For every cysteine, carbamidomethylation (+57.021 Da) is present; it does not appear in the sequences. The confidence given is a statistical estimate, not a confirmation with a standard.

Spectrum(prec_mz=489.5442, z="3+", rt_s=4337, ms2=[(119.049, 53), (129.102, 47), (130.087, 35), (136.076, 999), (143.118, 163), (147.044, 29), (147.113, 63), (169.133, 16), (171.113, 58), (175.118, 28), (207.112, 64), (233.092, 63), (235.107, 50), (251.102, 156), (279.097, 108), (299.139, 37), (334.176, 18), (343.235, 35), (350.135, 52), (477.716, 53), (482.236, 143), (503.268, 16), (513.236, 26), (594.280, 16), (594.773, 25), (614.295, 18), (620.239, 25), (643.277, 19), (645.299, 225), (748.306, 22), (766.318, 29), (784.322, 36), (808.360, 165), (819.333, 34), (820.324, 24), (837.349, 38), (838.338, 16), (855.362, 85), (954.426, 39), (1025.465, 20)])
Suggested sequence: YDYAVAEQCPVK + an aluminium ion in place of three protons (+23.958 Da) (site open) (prob. 90%)
Source protein: Cytochrome b-c1 complex subunit 2, mitochondrial (QCR2, P07257)
Protein positions: 129-140
Species: Saccharomyces cerevisiae
Measured neutral mass: 1465.611 Da
Interpreted peaks: 129.102 y1-H2O | 130.087 y1-NH3 | 136.076 immonium Y | 143.118 AV-CO internal | 147.113 y1 | 171.113 AV internal | 207.112 YA-CO internal | 235.107 YA internal | 251.102 a2 | 279.097 b2 | 334.176 YAV internal | 343.235 y3 | 350.135 DYA internal | 477.716 y8^2+ | 503.268 y4 | 513.236 y9^2+ | 594.773 y10^2+ | 614.295 y5-NH3 | 643.277 y11-H2O^2+ | 766.318 y6-H2O | 784.322 y6 | 837.349 y7-H2O | 838.338 y7-NH3 | 855.362 y7 | 954.426 y8 | 1025.465 y9

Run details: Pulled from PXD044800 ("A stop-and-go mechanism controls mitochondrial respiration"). The sample material stems from Saccharomyces cerevisiae. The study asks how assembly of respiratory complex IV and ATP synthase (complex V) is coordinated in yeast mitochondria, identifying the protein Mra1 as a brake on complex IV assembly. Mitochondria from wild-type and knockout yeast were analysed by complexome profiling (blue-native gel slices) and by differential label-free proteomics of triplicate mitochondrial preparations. Sample conditions: material: mitochondria. The proteins underwent trypsin digestion. Measured on Orbitrap Exploris 480.